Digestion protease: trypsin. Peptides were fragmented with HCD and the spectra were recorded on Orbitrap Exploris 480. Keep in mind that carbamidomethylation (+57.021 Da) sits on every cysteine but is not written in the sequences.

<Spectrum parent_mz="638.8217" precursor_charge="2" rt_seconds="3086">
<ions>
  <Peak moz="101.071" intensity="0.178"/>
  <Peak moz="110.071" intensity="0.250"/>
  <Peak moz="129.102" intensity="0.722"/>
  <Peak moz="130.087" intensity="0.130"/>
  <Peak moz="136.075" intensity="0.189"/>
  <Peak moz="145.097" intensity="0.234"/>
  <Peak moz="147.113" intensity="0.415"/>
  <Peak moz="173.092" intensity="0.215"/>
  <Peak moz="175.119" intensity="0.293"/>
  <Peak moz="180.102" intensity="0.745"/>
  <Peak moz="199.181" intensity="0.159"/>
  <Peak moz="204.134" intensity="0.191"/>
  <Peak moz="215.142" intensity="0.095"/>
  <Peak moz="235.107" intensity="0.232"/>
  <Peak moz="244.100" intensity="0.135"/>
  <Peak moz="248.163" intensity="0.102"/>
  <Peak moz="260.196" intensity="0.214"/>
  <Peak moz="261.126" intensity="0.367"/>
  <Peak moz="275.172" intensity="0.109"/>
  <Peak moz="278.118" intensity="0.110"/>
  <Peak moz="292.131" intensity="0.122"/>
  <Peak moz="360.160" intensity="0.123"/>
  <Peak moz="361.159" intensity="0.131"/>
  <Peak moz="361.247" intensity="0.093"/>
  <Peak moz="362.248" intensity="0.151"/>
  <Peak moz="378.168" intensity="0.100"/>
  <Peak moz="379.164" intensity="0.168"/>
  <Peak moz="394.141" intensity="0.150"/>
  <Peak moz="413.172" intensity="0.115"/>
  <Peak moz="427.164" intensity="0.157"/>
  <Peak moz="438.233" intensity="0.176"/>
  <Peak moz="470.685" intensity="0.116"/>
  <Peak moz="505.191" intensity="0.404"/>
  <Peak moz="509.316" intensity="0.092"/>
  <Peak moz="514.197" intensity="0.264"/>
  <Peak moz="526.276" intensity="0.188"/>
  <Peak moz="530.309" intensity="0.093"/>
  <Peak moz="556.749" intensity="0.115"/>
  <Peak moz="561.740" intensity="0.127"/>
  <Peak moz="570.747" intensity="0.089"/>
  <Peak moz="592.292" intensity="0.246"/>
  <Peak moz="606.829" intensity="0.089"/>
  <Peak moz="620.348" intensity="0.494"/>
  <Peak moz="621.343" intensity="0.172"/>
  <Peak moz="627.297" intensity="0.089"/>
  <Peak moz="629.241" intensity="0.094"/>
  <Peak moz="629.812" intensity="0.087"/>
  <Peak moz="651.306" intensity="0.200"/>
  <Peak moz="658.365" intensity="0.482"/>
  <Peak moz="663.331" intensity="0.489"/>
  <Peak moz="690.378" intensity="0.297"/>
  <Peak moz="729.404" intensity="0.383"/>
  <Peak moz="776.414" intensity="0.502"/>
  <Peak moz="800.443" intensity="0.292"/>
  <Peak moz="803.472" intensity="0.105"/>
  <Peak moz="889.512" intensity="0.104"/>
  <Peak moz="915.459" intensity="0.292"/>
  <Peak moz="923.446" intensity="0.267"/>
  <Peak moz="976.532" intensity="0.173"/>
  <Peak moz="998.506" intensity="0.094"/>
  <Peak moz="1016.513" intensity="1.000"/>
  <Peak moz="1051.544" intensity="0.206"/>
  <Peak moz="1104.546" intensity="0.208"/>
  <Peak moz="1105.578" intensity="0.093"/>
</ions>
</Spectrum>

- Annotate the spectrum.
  {"175.119": "y1", "530.309": "y5", "658.365": "y7", "729.404": "y8", "800.443": "y9", "915.459": "y10", "1016.513": "y11", "261.126": "b2", "998.506": "y11-H2O", "629.812": "precursor-H2O^2", "101.071": "immonium Q"}

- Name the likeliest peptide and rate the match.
  #1 LM(ox)TDAAGAAQGVR | very high
Looks chimeric with: DFNHDSHSSILATDQTK (3+, m/z 639.29): y1 147.113, y2 248.163, y5 592.292, y6 663.331, y7 776.414, y9 976.532